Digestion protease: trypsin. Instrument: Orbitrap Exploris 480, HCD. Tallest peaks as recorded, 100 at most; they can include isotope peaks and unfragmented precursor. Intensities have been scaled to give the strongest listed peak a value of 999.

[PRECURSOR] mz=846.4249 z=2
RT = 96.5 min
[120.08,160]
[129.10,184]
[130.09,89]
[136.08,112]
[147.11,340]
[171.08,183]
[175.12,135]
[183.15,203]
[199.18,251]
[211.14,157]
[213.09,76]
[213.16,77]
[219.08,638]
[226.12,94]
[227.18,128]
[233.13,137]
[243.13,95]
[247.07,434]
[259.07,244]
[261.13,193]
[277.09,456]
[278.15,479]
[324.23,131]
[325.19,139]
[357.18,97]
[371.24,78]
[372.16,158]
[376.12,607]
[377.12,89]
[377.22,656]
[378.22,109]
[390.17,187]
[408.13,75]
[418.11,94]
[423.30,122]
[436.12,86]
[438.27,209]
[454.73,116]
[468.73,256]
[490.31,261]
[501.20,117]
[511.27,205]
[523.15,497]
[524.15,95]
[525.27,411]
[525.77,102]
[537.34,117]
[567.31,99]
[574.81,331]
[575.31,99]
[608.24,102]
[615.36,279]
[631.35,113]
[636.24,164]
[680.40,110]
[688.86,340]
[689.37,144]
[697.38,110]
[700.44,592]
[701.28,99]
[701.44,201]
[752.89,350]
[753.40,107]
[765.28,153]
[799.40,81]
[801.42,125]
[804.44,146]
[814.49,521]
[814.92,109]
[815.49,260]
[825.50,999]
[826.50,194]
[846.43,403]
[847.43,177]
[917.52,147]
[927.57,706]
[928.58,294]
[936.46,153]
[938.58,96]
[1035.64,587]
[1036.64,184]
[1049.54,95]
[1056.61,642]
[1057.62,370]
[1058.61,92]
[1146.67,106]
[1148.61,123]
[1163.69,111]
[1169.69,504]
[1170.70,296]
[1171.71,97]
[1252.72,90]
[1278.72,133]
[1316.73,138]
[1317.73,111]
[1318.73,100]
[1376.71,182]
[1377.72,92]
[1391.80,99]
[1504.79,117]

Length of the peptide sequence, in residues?
It contains 14 residues.

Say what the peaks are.
147.11  y1 +K
278.15  y2 +M
377.22  y3 +V
490.31  y4 +I
700.44  y6 +PL
927.57  y8 +IN
1056.61  y9 +E
1169.69  y10 +L
1316.73  y11 +M[+15.9949]
247.07  b2 +DM
376.12  b3 +E
523.15  b4 +M[+15.9949]
636.24  b5 +L
765.28  b6 +E
129.10  y1-H2O
130.09  y1-NH3
261.13  y2-NH3
1252.72  y11-CH4SO
219.08  a2
608.24  a5
324.23  internal-PLI
325.19  internal-INP
357.18  internal-EIN
372.16  internal-EM[+15.9949]L-H2O
390.17  internal-EM[+15.9949]L
408.13  internal-MEM[+15.9949]
423.30  internal-PLIV
438.27  internal-INPL
377.12  b3 13C
378.22  y3 13C
524.15  b4 13C
701.44  y6 13C
928.58  y8 13C
1057.62  y9 13C
1058.61  y9 13C2
1170.70  y10 13C
1171.71  y10 13C2
1317.73  y11 13C
1318.73  y11 13C2

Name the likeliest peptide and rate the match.
DMEM[+15.9949]LEINPLIVMK, near certain, 99%

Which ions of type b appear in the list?
b2, b3, b4, b5 and b6.